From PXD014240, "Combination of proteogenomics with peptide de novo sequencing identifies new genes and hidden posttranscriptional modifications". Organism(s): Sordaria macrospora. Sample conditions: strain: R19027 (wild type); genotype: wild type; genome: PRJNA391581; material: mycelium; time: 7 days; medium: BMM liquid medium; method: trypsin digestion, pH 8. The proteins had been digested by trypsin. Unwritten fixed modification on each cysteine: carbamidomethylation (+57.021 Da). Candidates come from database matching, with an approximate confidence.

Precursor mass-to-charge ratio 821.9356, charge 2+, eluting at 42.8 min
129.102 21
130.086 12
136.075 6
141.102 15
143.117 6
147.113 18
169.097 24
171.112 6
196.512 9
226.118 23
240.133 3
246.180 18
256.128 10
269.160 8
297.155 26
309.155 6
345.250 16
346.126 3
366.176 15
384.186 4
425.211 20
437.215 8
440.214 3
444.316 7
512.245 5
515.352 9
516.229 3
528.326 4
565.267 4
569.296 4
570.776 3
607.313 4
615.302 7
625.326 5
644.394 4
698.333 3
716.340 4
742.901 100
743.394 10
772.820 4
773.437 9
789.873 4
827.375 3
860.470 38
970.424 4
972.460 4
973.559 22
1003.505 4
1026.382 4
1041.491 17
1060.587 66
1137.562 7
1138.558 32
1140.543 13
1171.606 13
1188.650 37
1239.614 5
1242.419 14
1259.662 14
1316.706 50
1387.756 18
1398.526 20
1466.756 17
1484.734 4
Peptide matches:
1) SAPAGAQSLSEEAVVVK, probability 99%
PTMs: none; Calculated mass: 1641.8574 Da; Precursor error: -0.4 ppm; Share of listed intensity explained: 74%; Bond coverage: 15 of 16; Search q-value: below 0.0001; Source protein: DDHD domain-containing protein (SMACR_06163, A0A8S8ZV83); Species: Sordaria macrospora; Neutral mass: 1641.857 Da; Residues whose order the peaks leave open: S1-A2
Annotation:
129.102 21 y1-H2O
130.086 12 y1-NH3
136.075 6 ?
141.102 15 internal AP-CO
143.117 6 internal AV-CO
147.113 18 y1
169.097 24 internal AP
171.112 6 internal AV
196.512 9 ?
226.118 23 internal PAG
240.133 3 internal APA
246.180 18 y2
256.128 10 b3
269.160 8 ?
297.155 26 internal APAG
309.155 6 b4-H2O
345.250 16 y3
346.126 3 internal SEE
366.176 15 b5-H2O
384.186 4 b5
425.211 20 internal PAGAQ
437.215 8 b6-H2O
440.214 3 ?
444.316 7 y4
512.245 5 internal PAGAQS
515.352 9 y5
516.229 3 ?
528.326 4 ?
565.267 4 b7-H2O
569.296 4 ?
570.776 3 ?
607.313 4 ?
615.302 7 ?
625.326 5 ?
644.394 4 y6
698.333 3 ?
716.340 4 ?
742.901 100 y15++
743.394 10 ?
772.820 4 ?
773.437 9 y7
789.873 4 ?
827.375 3 ?
860.470 38 y8
970.424 4 ?
972.460 4 ?
973.559 22 y9
1003.505 4 ?
1026.382 4 ?
1041.491 17 ?
1060.587 66 y10
1137.562 7 ?
1138.558 32 ?
1140.543 13 ?
1171.606 13 y11-NH3
1188.650 37 y11
1239.614 5 ?
1242.419 14 ?
1259.662 14 y12
1316.706 50 y13
1387.756 18 y14
1398.526 20 ?
1466.756 17 ?
1484.734 4 ?